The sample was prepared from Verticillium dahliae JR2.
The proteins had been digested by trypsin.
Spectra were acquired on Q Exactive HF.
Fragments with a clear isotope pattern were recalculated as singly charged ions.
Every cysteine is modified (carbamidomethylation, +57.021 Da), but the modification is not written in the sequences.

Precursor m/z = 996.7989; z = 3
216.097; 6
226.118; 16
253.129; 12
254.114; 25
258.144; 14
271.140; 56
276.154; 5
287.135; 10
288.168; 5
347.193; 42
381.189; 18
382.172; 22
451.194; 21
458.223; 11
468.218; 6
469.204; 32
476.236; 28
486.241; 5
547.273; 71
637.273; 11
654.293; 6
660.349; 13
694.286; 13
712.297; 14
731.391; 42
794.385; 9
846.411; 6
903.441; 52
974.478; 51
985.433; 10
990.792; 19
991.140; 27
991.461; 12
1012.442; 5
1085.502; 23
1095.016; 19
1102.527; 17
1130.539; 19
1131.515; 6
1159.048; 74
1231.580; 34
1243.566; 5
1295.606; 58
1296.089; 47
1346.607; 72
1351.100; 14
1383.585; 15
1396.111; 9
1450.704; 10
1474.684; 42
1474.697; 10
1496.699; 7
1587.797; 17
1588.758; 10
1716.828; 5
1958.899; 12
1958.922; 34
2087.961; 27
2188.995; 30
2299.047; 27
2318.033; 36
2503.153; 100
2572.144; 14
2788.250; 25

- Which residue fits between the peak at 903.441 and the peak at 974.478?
  Spacing 71.037 -> alanine (A), residue mass 71.037.

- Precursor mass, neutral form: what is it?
  Subtract 1.00728 from the m/z and multiply the result by 3: 2987.375 Da.

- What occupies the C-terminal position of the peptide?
  K, lysine.

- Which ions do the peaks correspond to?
  y2 +EK 276.15
y3 +A 347.19
y4 +E 476.24
y5 +A 547.27
y6 +I 660.35
y7 +A 731.39
y8 +D 846.41
y9 +G 903.44
y10 +A 974.48
y11 +Q 1102.53
y12 +E 1231.58
y13 +D 1346.61
y14 +K 1474.70
y15 +L 1587.80
y15^2 794.39
y16 +E 1716.83
y19 +GNA 1958.92
y20 +E 2087.96
y21 +T 2189.00
y21^2 1095.02
y22^2 +A 1130.54
y23^2 +G 1159.05
y24 +W 2503.15
y25^2 +S 1295.61
b3 +QAA 271.14
y2-H2O 258.14
y4-H2O 458.22
y11-NH3 1085.50
y23-H2O 2299.05
y24-NH3^2 1243.57
y25-H2O 2572.14
y26-NH3^2 1351.10
b3-H2O 253.13
b3-NH3 254.11
b4-H2O 381.19
b4-NH3 382.17
b5-H2O 468.22
b5-NH3 469.20
b6-H2O 654.29
b7-NH3 712.30
b10-H2O 1012.44
b14-H2O 1383.59
b15-H2O 1496.70
prec-H2O^3 990.79
prec-NH3^3 991.14
int QS 216.10
int AQS 287.14

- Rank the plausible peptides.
  * QAAQSWGATEGNAELKDEQAGDAIAEAEK (99%)